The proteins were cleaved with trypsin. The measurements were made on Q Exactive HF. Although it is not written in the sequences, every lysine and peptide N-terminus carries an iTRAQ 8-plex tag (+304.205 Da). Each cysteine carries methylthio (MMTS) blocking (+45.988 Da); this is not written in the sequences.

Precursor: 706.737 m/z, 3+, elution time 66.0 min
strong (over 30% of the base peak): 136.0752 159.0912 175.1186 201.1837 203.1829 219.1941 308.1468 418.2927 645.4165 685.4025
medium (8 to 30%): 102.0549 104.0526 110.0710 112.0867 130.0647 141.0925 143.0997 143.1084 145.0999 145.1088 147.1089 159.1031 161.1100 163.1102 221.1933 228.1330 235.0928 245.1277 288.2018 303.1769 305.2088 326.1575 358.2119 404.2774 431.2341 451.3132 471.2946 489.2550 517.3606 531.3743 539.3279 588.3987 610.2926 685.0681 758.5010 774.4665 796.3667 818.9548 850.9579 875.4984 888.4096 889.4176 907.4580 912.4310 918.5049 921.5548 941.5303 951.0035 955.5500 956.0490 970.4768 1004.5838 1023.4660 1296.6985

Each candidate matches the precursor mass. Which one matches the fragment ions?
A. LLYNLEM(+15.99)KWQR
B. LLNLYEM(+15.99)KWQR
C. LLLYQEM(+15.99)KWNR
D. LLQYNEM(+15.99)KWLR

The answer is B.

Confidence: very strong
Peak identities: 685.4025 [p-CH4SO+++], 136.0752 [imm Y], 175.1186 [y(1)], 418.2927 [b(1)], 159.0912 [imm W], 645.4165 [b(3)], 104.0526 [imm M], 305.2088 [whole tag], 531.3743 [b(2)], 758.5010 [b(4)], 818.9548 [y(10)-CH4SO++], 112.0867 [imm R-NH3], 245.1277 [y(3)++], 1004.5838 [y(5)-CH4SO], 921.5548 [b(5)], 489.2550 [y(3)], 102.0549 [imm E], 303.1769 [y(2)], 850.9579 [y(10)++]